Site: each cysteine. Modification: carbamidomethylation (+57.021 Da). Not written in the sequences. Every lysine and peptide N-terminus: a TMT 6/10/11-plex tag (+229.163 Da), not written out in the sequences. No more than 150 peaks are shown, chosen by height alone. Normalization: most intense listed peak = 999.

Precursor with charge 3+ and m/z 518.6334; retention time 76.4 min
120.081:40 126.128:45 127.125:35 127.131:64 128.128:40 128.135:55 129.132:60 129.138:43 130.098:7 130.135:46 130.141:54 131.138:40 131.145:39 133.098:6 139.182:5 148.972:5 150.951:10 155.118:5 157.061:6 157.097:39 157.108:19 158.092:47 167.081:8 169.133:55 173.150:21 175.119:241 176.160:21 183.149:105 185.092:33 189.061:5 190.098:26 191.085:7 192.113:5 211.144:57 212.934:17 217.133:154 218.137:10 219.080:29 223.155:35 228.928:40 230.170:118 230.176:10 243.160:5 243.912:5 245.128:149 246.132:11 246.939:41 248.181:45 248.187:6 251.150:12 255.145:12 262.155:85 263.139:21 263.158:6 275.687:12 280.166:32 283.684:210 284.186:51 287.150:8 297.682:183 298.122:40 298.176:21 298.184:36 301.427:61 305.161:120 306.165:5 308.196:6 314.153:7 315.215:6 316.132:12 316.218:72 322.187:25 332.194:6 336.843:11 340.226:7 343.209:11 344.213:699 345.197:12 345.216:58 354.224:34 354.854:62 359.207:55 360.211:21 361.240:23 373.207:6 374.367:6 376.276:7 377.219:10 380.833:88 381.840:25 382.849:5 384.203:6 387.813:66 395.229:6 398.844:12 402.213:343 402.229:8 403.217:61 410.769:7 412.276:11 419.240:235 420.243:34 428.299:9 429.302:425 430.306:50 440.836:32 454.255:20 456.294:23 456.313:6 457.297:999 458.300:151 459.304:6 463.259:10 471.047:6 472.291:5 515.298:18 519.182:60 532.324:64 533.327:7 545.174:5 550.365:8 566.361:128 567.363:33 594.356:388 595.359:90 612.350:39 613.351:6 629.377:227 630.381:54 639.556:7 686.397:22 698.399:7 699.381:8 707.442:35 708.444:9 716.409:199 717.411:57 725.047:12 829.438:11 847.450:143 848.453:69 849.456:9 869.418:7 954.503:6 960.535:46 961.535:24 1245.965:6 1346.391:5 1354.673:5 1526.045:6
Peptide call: NIHLMSPLPFR (secure)
Molecular formula: C69[13C]4H117N18[15N]O16S
Error: +2.1 ppm
Matched intensity: 82%
Ion assignments:
m/z 457.30: b2
m/z 344.21: b1
m/z 429.30: a2
m/z 594.36: b3
m/z 402.21: y3-NH3
m/z 175.12: y1
m/z 419.24: y3
m/z 629.38: y5
m/z 716.41: y6
m/z 297.68: b3^2+
m/z 217.13: PF-CO internal
m/z 458.30: b2 M+1
m/z 245.13: PF internal
m/z 847.45: y7
m/z 566.36: a3
m/z 305.16: y2-NH3
m/z 230.17: tag ion
m/z 183.15: PL-CO internal
m/z 595.36: b3 M+1
m/z 316.22: a1
m/z 848.45: y7 M+1
m/z 532.32: y4
m/z 127.13: reporter ion
m/z 403.22: y3-NH3 M+1
m/z 129.13: reporter ion
m/z 345.22: b1 M+1
m/z 717.41: y6 M+1
m/z 211.14: PL internal
m/z 128.14: reporter ion
m/z 130.14: reporter ion
m/z 630.38: y5 M+1
m/z 430.31: a2 M+1
m/z 158.09: y1-NH3
m/z 960.54: y8
m/z 130.14: reporter ion
m/z 126.13: reporter ion
m/z 129.14: reporter ion
m/z 298.12: MSP-H2O internal
m/z 131.14: reporter ion
m/z 128.13: reporter ion
m/z 120.08: F immonium
m/z 612.35: y5-NH3
m/z 131.15: reporter ion
m/z 157.10: SP-CO internal
m/z 298.18: b3^2+ M+1
m/z 127.13: reporter ion
m/z 707.44: b4
m/z 223.16: IH-CO internal
m/z 354.22: b4^2+
m/z 420.24: y3 M+1
m/z 567.36: a3 M+1
m/z 185.09: SP internal
m/z 280.17: SPL-H2O internal
m/z 219.08: MS internal
m/z 322.19: y2
m/z 961.54: y8 M+1
m/z 298.18: SPL internal
m/z 454.26: b6-H2O^2+
m/z 157.11: y1-H2O
m/z 515.30: y4-NH3
m/z 251.15: IH internal
m/z 316.13: MSP internal
m/z 246.13: PF internal M+1
m/z 829.44: y7-H2O
m/z 218.14: PF-CO internal M+1
m/z 463.26: b6^2+
m/z 708.44: b4 M+1
m/z 849.46: y7 M+2
m/z 167.08: SP-H2O internal
m/z 699.38: y6-NH3
m/z 533.33: y4 M+1
m/z 698.40: y6-H2O
m/z 191.09: MS-CO internal
m/z 613.35: y5-NH3 M+1
m/z 308.20: PLP internal
m/z 395.23: SPLP internal
m/z 459.30: b2 M+2
m/z 306.17: y2-NH3 M+1

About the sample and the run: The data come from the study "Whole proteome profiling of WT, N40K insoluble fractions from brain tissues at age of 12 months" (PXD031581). Sample source (organism): Mus musculus. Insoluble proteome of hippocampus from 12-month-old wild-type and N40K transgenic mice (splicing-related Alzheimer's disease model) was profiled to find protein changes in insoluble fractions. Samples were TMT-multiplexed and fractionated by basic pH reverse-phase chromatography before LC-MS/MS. Digestion of the proteins employed trypsin. The instrument in this experiment was Q Exactive HF; ions were fragmented by HCD.